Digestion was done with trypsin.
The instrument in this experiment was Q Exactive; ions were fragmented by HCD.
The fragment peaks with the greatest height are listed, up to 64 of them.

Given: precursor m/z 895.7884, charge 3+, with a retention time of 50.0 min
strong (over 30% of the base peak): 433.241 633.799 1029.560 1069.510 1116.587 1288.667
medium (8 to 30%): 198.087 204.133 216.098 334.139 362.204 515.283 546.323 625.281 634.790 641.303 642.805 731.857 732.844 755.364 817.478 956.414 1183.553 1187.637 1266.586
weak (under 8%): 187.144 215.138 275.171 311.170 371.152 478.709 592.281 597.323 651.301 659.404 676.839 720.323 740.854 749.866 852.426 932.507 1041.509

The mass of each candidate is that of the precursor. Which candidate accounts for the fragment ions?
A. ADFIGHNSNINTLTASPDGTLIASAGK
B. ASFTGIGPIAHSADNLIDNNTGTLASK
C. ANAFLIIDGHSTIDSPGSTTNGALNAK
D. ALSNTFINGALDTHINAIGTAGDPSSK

Answer: A

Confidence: 0.99
Assignments:
187.144 int TL-CO
198.087 int NT-H2O
204.133 y2
215.138 int TL
216.098 int NT
275.171 y3
334.139 b3
362.204 y4
433.241 y5
478.709 b9²⁺
515.283 y11²⁺
546.323 y6
592.281 b11²⁺
597.323 int PDGTLI
633.799 b12-H2O²⁺
641.303 b6
642.805 b12²⁺
659.404 y7
740.854 b14-H2O²⁺
749.866 b14²⁺
817.478 y9
932.507 y10
956.414 b9
1029.560 y11
1041.509 a10
1069.510 b10
1116.587 y12
1183.553 b11
1187.637 y13
1266.586 b12-H2O
1288.667 y14